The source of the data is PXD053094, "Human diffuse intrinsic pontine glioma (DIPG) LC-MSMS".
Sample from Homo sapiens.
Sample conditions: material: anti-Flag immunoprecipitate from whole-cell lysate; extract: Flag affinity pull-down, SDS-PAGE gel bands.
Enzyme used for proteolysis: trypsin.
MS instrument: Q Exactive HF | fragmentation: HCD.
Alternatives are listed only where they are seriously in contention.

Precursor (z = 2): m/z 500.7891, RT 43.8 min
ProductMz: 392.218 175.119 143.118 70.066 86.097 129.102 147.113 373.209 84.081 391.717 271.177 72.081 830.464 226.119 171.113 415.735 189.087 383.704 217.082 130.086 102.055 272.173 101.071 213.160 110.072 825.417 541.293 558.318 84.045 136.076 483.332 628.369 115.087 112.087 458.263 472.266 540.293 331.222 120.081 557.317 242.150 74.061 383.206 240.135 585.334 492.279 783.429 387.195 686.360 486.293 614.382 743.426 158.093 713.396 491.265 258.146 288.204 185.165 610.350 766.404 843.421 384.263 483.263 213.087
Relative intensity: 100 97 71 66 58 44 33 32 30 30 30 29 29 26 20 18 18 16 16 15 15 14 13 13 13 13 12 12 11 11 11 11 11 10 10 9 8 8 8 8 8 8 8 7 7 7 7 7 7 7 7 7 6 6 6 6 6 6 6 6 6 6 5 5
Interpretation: GLSEKLPEK
Confidence: secure, 99%
Could also be: none found
PTMs: none; Elemental formula: C44H77N11O15; Share of listed intensity explained: 44%; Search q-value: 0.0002; Species: Homo sapiens; Measured neutral mass: 999.564 Da; Residues whose order the peaks leave open: G1-L2, P7-E8
Identified fragments: 70.066 [P immonium] | 84.045 [E-H2O immonium] | 84.081 [K-NH3 immonium] | 86.097 [L/I immonium] | 102.055 [E immonium] | 129.102 [y1-H2O+] | 130.086 [y1-NH3+] | 143.118 [a2+] | 147.113 [y1+] | 171.113 [b2+] | 240.135 [b3-H2O+] | 258.146 [b3+] | 373.209 [y3+] | 415.735 [y7++] | 458.263 [internal LSEK] | 486.293 [y4+] | 492.279 [precursor-NH3++] | 610.350 [b6-H2O+] | 614.382 [y5+] | 628.369 [b6+] | 743.426 [y6+] | 830.464 [y7+]